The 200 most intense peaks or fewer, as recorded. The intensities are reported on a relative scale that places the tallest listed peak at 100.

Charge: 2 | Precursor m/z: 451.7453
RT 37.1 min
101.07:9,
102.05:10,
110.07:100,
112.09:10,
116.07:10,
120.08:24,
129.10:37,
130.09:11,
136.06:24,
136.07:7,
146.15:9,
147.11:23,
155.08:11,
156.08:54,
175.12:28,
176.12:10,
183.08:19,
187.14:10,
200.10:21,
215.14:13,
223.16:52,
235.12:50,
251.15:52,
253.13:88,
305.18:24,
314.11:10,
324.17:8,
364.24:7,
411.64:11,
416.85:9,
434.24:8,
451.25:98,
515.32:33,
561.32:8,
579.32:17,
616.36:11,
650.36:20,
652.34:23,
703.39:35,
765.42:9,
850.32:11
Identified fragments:
m/z 156.08: y1+ +H
m/z 253.13: y2+ +P
m/z 324.17: y3+ +A
m/z 652.34: y6+ +INT
m/z 765.42: y7+ +L
m/z 251.15: b2+ +HL
m/z 364.24: b3+ +I
m/z 579.32: b5+ +NT
m/z 650.36: b6+ +A
m/z 235.12: y2-H2O+
m/z 561.32: b5-H2O+
m/z 223.16: a2+
m/z 110.07: imm. H
What it could be:
  HLINTAPH (99%)
Elemental formula: C40H63N13O11
Theoretical neutral mass: 901.4770 Da
Mass error: -1.1 ppm
Intensity explained: 48%
Neutral mass: 901.476 Da
Specificity: one end was not made by the enzyme

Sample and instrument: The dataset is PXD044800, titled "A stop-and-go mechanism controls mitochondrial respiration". The biological source of the sample is Saccharomyces cerevisiae. The sample: material: mitochondria. Proteolytic enzyme: trypsin. Acquisition was done on Orbitrap Exploris 480.